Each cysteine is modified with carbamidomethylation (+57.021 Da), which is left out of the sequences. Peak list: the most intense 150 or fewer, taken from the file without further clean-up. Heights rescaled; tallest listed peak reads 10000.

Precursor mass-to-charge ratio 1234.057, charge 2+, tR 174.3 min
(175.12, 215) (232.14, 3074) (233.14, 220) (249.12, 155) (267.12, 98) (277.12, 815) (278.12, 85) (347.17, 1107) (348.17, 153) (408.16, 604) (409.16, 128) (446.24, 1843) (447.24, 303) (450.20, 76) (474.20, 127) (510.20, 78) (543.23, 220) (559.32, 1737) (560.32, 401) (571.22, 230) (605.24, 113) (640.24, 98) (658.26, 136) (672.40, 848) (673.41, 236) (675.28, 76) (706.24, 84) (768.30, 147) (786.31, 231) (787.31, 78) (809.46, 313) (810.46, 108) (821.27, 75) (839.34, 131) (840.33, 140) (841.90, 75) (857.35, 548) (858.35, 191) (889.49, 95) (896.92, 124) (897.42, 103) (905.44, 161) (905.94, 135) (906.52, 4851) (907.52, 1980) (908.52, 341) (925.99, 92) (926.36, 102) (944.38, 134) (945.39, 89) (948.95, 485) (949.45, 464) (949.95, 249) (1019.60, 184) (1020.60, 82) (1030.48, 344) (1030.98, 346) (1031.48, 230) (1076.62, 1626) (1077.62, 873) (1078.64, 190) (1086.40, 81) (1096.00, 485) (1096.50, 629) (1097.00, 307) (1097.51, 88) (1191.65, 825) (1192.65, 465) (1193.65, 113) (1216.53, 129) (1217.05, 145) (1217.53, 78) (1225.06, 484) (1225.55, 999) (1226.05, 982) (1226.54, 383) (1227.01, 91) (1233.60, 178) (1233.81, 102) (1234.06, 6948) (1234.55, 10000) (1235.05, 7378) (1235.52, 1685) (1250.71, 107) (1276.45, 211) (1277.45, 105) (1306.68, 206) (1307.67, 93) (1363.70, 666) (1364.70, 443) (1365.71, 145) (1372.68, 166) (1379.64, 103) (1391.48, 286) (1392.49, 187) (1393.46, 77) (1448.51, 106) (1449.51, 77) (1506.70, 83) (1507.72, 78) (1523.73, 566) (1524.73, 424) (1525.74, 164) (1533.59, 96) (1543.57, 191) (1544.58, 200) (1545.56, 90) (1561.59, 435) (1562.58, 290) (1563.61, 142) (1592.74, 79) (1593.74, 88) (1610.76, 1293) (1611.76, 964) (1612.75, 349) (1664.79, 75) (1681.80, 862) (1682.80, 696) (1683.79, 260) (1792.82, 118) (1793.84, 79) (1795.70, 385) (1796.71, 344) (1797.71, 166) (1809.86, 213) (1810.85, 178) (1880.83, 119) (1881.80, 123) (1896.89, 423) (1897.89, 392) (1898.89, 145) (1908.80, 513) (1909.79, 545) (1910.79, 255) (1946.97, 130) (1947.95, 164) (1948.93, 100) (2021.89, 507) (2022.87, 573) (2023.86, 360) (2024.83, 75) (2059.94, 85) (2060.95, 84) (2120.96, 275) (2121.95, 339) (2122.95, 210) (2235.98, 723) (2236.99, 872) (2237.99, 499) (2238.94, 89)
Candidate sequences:
1. FEMYSQASCGDDGLPHLIVDGR [99%]
Modified residues: only the fixed ones
Bond coverage: 20 of 21
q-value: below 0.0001
Precursor neutral mass: 2466.099 Da
Residues the ladder does not order: F1-E2
Labelled peaks: {"906.52": "y8+", "232.14": "y2+", "907.52": "y8+ isotope", "446.24": "y4+", "559.32": "y5+", "1076.62": "y10+", "1610.76": "y15+", "347.17": "y3+", "1225.55": "prec-NH3++", "1226.05": "prec-NH3++ isotope", "1611.76": "y15+ isotope", "1077.62": "y10+ isotope", "2236.99": "b20+ isotope", "1681.80": "y16+", "672.40": "y6+", "1191.65": "y11+", "277.12": "b2+", "2235.98": "b20+", "1682.80": "y16+ isotope", "1363.70": "y13+", "1096.50": "y20++ isotope", "408.16": "b3+", "2022.87": "b18+ isotope", "1523.73": "y14+", "857.35": "b7+", "1909.79": "b17+ isotope", "1908.80": "b17+", "2021.89": "b18+", "2237.99": "b20+ 2nd isotope", "948.95": "y18++", "1096.00": "y20++", "1192.65": "y11+ isotope", "949.45": "y18++ isotope", "1364.70": "y13+ isotope", "1561.59": "b14+", "1524.73": "y14+ isotope", "1896.89": "y18+", "560.32": "y5+ isotope", "1897.89": "y18+ isotope", "1795.70": "b16+", "1612.75": "y15+ 2nd isotope", "1030.98": "y19++ isotope", "1030.48": "y19++", "1796.71": "b16+ isotope", "908.52": "y8+ 2nd isotope", "2121.95": "b19+ isotope", "809.46": "y7+", "1097.00": "y20++ 2nd isotope", "447.24": "y4+ isotope", "1562.58": "b14+ isotope", "1391.48": "b12+", "2120.96": "b19+", "1683.79": "y16+ 2nd isotope", "1910.79": "b17+ 2nd isotope", "949.95": "y18++ 2nd isotope", "673.41": "y6+ isotope", "786.31": "b6+", "571.22": "b4+", "1031.48": "y19++ 2nd isotope", "543.23": "a4+", "233.14": "y2+ isotope", "175.12": "y1+", "1809.86": "y17+", "1276.45": "b11+", "2122.95": "b19+ 2nd isotope", "1306.68": "y12+", "1544.58": "b14-NH3+", "1543.57": "b14-H2O+", "858.35": "b7+ isotope", "1078.64": "y10+ 2nd isotope", "1392.49": "b12+ isotope", "1019.60": "y9+", "1810.85": "y17+ isotope", "1797.71": "b16+ 2nd isotope", "1525.74": "y14+ 2nd isotope", "249.12": "a2+", "348.17": "y3+ isotope", "768.30": "b6-H2O+", "1898.89": "y18+ 2nd isotope", "1365.71": "y13+ 2nd isotope", "840.33": "b7-NH3+", "658.26": "b5+", "944.38": "b8+", "839.34": "b7-H2O+", "409.16": "b3+ isotope", "896.92": "y17-NH3++", "1792.82": "y17-NH3+", "1193.65": "y11+ 2nd isotope", "810.46": "y7+ isotope", "1448.51": "b13+", "1277.45": "b11+ isotope", "897.42": "y17-NH3++ isotope", "640.24": "b5-H2O+", "1533.59": "a14+", "889.49": "y8-NH3+", "1307.67": "y12+ isotope", "945.39": "b8+ isotope", "1097.51": "y20++ 3rd isotope", "1593.74": "y15-NH3+", "2059.94": "y19+", "278.12": "b2+ isotope", "2060.95": "y19+ isotope", "1506.70": "y14-NH3+", "1020.60": "y9+ isotope", "1086.40": "b9-H2O+", "1592.74": "y15-H2O+", "510.20": "int. MYSQ", "1449.51": "b13+ isotope"}

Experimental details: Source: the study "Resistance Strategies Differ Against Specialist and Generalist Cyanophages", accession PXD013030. Recorded for this sample: organism: Synechococcus; treatment: cyanophage infection. enzyme=trypsin. Acquired on Q Exactive with HCD.